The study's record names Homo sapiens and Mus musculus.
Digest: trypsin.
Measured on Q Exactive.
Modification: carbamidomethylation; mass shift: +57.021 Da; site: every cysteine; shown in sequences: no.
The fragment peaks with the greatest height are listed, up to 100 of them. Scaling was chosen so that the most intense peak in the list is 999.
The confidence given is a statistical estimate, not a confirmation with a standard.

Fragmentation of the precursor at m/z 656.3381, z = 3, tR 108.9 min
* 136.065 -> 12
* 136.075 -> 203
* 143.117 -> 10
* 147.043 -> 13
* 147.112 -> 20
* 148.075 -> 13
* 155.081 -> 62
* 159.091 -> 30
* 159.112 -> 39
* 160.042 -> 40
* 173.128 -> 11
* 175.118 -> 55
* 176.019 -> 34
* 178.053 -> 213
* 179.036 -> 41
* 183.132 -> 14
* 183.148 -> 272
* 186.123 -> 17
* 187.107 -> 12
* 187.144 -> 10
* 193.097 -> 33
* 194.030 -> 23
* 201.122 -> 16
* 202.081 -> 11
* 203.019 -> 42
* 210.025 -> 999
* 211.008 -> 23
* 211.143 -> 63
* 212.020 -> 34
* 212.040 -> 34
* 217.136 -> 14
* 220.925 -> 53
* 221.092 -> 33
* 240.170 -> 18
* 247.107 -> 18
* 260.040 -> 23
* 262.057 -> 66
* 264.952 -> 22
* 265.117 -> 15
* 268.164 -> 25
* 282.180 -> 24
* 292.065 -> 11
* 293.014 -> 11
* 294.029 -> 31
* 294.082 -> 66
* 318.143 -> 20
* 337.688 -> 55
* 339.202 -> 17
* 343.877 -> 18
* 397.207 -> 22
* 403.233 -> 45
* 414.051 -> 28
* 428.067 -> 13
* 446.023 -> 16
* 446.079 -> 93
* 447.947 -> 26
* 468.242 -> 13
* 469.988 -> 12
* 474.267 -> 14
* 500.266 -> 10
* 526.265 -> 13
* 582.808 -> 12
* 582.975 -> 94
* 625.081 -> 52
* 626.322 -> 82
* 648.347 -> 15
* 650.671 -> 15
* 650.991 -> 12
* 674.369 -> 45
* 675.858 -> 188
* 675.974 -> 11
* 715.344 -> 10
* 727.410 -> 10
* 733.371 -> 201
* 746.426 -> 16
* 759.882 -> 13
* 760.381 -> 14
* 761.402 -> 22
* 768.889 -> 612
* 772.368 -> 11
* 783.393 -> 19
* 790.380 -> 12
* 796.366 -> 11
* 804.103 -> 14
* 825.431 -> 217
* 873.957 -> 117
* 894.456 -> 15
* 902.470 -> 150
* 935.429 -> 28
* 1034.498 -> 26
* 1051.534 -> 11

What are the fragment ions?
ion	m/z
immonium Y	136.075
int GP	155.081
int VS-CO	159.112
int SI-CO	173.128
y1	175.118
int PI-CO	183.148
int VS	187.107
a2	193.097
int SI	201.122
int PI	211.143
b2	221.092
int GPI	268.164
int PIA	282.180
b3	318.143
y5++	337.688
int GPIA	339.202
int PIAD	397.207
y8++	526.265
y9++	582.808
y15+++	582.975
y10++	626.322
y5	674.369
y11++	675.858
y12++	733.371
y13-H2O++	759.882
y13-NH3++	760.381
y13++	768.889
y6-NH3	772.368
y14++	825.431
y15++	873.957
y16++	902.470
y7-NH3	935.429
y8-NH3	1034.498
y8	1051.534

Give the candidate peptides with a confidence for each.
YGPIADVSIVYDQQSRR
Conf.: very strong